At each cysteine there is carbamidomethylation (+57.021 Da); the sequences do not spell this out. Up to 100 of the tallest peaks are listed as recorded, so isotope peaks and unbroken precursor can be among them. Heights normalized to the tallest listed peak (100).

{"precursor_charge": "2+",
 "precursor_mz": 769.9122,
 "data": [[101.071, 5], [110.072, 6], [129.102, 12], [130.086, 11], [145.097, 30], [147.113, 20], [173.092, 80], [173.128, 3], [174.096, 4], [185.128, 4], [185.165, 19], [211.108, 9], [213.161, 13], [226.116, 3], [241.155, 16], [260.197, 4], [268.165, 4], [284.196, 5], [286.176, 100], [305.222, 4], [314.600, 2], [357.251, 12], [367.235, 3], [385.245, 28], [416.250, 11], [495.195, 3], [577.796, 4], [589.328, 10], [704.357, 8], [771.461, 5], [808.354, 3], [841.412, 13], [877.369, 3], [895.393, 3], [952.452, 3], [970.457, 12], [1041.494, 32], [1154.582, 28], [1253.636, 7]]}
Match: TALVIAEHDNQSIK, confident
Modifications: none; Chemical formula: C66H111N19O23; Calculated mass: 1537.8100 Da; Bond coverage: 10 of 13; Measured neutral mass: 1537.810 Da; Stretches of unproven order: T1-A2, N10-S12
Peaks accounted for: 147.113 y1 +K | 260.197 y2 +I | 589.328 y5 +NQS | 704.357 y6 +D | 841.412 y7 +H | 970.457 y8 +E | 1041.494 y9 +A | 1154.582 y10 +I | 577.796 y10^2 | 1253.636 y11 +V | 173.092 b2 +TA | 286.176 b3 +L | 385.245 b4 +V | 129.102 y1-H2O | 130.086 y1-NH3 | 952.452 y8-H2O | 268.165 b3-H2O | 367.235 b4-H2O | 145.097 a2 | 357.251 a4 | 185.128 AL internal | 185.165 LV-CO internal | 213.161 LV internal | 284.196 ALV internal | 495.195 HDNQ internal | 101.071 imm Q | 110.072 imm H | 174.096 b2 M+1

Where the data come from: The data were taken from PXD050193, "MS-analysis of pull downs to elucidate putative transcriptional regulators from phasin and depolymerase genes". Source organism: Cupriavidus necator H16. Conditions of this sample: strain: Re2058/pCB113 (derived from H16); material: promoter pull-down eluate from crude protein extract; medium: mineral salts medium with canola oil and urea; treatment: promoter DNA pull-down. The proteins had been digested by trypsin. Spectra were acquired on Q Exactive HF. The software merged each recognised isotope cluster into one peak at charge 1.